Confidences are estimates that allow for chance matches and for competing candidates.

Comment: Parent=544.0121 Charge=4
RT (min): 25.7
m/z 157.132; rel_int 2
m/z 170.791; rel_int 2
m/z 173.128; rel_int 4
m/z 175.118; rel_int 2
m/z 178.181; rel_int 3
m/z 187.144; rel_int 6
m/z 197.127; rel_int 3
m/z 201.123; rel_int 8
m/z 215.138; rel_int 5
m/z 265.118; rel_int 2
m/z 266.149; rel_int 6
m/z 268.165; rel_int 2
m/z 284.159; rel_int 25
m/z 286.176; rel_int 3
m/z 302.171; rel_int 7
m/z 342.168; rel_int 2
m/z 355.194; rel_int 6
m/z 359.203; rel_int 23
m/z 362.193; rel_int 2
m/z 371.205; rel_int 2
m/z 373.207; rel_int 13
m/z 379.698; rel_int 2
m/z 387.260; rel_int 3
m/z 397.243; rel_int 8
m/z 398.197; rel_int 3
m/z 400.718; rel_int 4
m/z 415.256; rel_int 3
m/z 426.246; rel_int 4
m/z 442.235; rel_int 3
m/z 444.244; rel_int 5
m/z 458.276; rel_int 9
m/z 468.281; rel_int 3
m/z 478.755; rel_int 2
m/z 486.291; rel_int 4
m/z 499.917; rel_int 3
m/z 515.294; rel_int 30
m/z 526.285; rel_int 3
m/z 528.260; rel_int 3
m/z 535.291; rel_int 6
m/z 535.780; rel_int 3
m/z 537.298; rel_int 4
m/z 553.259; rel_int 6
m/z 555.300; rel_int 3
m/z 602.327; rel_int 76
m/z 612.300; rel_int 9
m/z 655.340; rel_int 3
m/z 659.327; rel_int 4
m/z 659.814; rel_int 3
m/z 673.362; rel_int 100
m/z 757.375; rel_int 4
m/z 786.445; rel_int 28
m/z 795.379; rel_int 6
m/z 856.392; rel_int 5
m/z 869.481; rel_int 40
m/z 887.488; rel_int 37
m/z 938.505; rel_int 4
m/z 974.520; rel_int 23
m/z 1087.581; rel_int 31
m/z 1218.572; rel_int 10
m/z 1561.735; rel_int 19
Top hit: KGPDVDPM(ox)VLSGTHVM(ox)EGSGK (confidence 90%)
PTMs: oxidation on M8 and oxidation on M16
Elemental formula: C90H149N25O33S2
Monoisotopic mass: 2172.0191 Da
Precursor mass error: +0.1 ppm
Matched intensity: 10%
Cleavages seen: 5 of 20
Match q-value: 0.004
Observed mass: 2172.019 Da
Explained peaks:
266.15 b(3)-NH3
398.20 b(4)
553.26 y(11)^2
612.30 b(6)
659.33 y(13)^2
856.39 b(8)
1218.57 y(12)
1561.74 y(15)

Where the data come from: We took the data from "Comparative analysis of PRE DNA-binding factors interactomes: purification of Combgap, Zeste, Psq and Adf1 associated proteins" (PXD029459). Organism(s): Drosophila melanogaster. Conditions of this sample: strain: S2 cells; material: nuclear extract; extract: immunoprecipitation eluate. The digesting enzyme was trypsin. MS instrument: Orbitrap Fusion Lumos.